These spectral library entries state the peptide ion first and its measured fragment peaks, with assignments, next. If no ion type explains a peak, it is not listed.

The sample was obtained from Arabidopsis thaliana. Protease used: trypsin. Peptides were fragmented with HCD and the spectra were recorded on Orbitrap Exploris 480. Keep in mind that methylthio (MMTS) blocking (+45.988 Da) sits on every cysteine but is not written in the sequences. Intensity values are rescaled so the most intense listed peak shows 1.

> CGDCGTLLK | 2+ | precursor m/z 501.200
[122.0096,1.00] [a1] [129.1026,0.62] [y1-H2O] [130.0866,0.34] [y1-NH3]
[147.1132,0.74] [y1] [179.0312,0.23] [a2] [207.0262,0.32] [b2]
[260.1976,0.47] [y2] [322.0533,0.25] [b3] [373.2817,0.16] [y3]
[531.3506,0.39] [y5] [680.3488,0.42] [y6] [795.3754,0.31] [y7]
[852.3955,0.42] [y8]
Reliability: very high, 99%

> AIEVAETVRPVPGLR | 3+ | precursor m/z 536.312
[157.1339,0.54] [a2] [175.1194,0.09] [y1] [183.1132,0.03] [internal TV-H2O]
[185.1290,0.17] [b2] [201.1240,0.06] [internal TV] [215.1395,0.03] [internal IE-CO]
[243.1343,0.02] [internal IE] [314.1716,0.05] [b3] [389.2397,0.03] [y7-NH3++]
[425.2521,0.03] [y4-NH3] [442.2784,0.03] [y4] [497.8126,0.08] [y9++]
[562.3340,0.08] [y10++] [597.8527,0.30] [y11++] [638.3993,0.08] [y6]
[647.3871,0.37] [y12++] [702.9028,0.11] [y13-H2O++] [711.9084,1.00] [y13++]
[768.4546,0.02] [y14++] [777.4726,0.02] [y7-NH3] [977.5898,0.03] [y9-NH3]
[1177.6691,0.02] [y11-NH3]
Reliability: very high, 99%

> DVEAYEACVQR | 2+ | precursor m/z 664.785
[136.0762,0.22] [imm Y] [173.0928,0.06] [internal EA-CO] [175.1196,0.13] [y1]
[183.0768,0.03] [internal EA-H2O] [187.1085,1.00] [a2] [201.0878,0.08] [internal EA]
[215.1035,0.50] [b2] [229.1185,0.03] [internal VE] [265.1190,0.02] [internal YE-CO]
[286.1527,0.05] [y2-NH3] [293.1145,0.07] [internal YE] [303.1789,0.06] [y2]
[344.1465,0.33] [b3] [346.1411,0.03] [internal EAY-H2O] [364.1516,0.05] [internal EAY]
[402.2472,0.05] [y3] [415.1838,0.13] [b4] [551.2451,0.20] [y4]
[622.2820,0.44] [y5] [733.3161,0.06] [y6-H2O] [751.3250,0.52] [y6]
[897.3609,0.03] [y7-NH3] [914.3893,0.68] [y7] [985.4266,0.54] [y8]
[1096.4617,0.05] [y9-H2O] [1114.4697,0.38] [y9]
Reliability: very high, 99%